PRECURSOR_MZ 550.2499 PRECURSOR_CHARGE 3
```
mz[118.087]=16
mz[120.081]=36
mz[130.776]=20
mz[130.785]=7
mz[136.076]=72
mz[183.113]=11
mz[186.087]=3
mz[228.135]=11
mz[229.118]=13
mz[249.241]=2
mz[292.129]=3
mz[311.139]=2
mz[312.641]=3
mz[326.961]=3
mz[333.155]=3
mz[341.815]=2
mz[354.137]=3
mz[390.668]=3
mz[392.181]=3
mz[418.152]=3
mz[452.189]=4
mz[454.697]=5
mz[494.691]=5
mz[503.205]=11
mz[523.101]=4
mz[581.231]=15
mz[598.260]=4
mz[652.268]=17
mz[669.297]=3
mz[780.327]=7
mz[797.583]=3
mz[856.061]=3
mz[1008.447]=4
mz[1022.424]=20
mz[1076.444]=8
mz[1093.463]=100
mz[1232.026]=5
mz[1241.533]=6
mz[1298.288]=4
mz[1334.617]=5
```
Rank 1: AQHDEAQQNAFYQV
Est. probability: 99%
Also possible: none in contention
Modified residues: none
Elemental formula: C71H101N21O25
Error: +0.1 ppm
Bond coverage: 8 of 13
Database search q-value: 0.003
From protein: Immunoglobulin G-binding protein A (spa, P38507)
Position in protein: 37-50
Measured neutral mass: 1647.728 Da
Assigned peaks: y1 118.087, Imm-F 120.081, Imm-Y 136.076, internal-NA 186.087, y2-18 228.135, y2-17 229.118, internal-YQ 292.129, internal-FY 311.139, internal-NAF 333.155, b7(2+) 390.668, y3-17 392.181, b4 452.189, b8(2+) 454.697, b9-17(2+) 503.205, b5 581.231, b6 652.268, b7 780.327, b9 1022.424, b10-17 1076.444, b10 1093.463

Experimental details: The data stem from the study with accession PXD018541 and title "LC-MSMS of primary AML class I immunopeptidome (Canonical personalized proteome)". The sample was sourced from Homo sapiens. The study sought tumor-specific antigens for an anti-leukemia vaccine by deep profiling of MHC class I-presented peptides from primary acute myeloid leukemia samples of 19 patients. Immunopeptidomes were searched against personalized canonical proteomes derived from each patient's RNA sequencing. One patient sample was expanded as a xenograft tumor in immunodeficient mice. Sample details: material: leukemic blasts; clinical group: acute myeloid leukemia; extract: MHC class I peptides. The peptides were measured without protease digestion. MS/MS acquired on Q Exactive HF.